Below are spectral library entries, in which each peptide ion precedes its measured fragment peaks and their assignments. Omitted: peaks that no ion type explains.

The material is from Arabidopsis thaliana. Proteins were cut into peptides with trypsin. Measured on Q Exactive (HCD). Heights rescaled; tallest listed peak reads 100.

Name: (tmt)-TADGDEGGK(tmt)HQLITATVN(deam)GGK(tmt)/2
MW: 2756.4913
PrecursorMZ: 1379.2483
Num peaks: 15
230.167 16 intact tag
490.317 100 y3
517.278 28 b3
605.343 45 y4
689.324 16 b5
704.410 8 y5
805.458 8 y6
876.495 11 y7
890.986 8 b13++
1018.534 9 b16-H2O++
1027.534 11 b16++
1121.108 17 y18++
1134.588 16 b18++
1289.667 10 b9
1426.739 8 b10
Match confidence: 99%

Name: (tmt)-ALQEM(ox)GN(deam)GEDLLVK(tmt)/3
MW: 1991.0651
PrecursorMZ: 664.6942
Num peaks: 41
173.054 2 int(GN(deam))
187.071 5 int(GE)
201.122 4 int(DL-CO)
205.063 3 int(M(ox)G)
229.117 3 int(DL)
230.170 14 intact tag
245.075 3 int(ED)
284.088 3 int(N(deam)GE-H2O)
301.208 10 b1
302.098 8 int(N(deam)GE)
359.119 5 int(GN(deam)GE)
376.275 68 y1
386.296 4 a2
414.290 19 b2
417.124 8 int(N(deam)GED)
475.343 100 y2
514.345 3 a3
542.349 28 b3
588.427 56 y3
643.397 6 a4
654.369 3 b4-NH3
671.391 41 b4
701.506 13 y4
754.424 10 b5-CH4SO
800.423 3 b5-H2O
801.413 2 b5-NH3
811.448 6 b6-CH4SO
816.541 18 y5
818.423 27 b5
875.451 12 b6
926.472 5 b7-CH4SO
945.572 4 y6
990.474 6 b7
1002.592 2 y7
1047.487 5 b8
1117.630 2 y8
1174.660 2 y9
1176.538 3 b9
1273.546 3 b10-H2O
1291.571 20 b10
1404.627 4 b11
Match confidence: 99%

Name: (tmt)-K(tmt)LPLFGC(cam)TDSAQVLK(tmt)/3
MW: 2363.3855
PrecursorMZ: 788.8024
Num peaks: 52
120.080 5 immonium F
133.043 14 immonium C(cam)
200.103 6 int(AQ)
228.134 4 int(QV)
230.170 46 intact tag
294.217 12 b1++
350.759 37 b2++
376.275 74 y1
399.287 6 b3++
455.827 38 b4++
489.359 88 y2
529.363 33 b5++
557.871 17 b6++
587.427 31 b1
588.428 73 y3
637.887 20 b7++
672.516 6 a2
688.417 13 b8++
698.479 6 y4-H2O
699.453 17 y4-NH3
700.516 26 b2
716.486 46 y4
736.920 5 b9-H2O++
737.424 5 b9-NH3++
745.926 100 b9++
780.438 17 b10-H2O++
780.946 18 b10-H2O++ M+1
782.798 12 p-H2O+++
783.131 31 p-NH3+++
815.957 19 b11-H2O++
824.957 42 b11++
874.560 39 y6
880.496 5 y14-H2O++
882.652 9 a4
888.987 39 b12++
889.490 50 y14++
910.643 14 b4
938.528 16 b13++
989.584 27 y7
1029.719 5 a5
1057.724 11 b5
1073.588 5 y8-NH3
1090.636 19 y8
1114.744 6 b6
1250.657 7 y9
1274.770 5 b7
1307.675 17 y10
1454.763 5 y11
1455.774 6 y11 M+1
1490.838 6 b9
1577.893 5 b10
1648.902 5 b11
Match confidence: 99%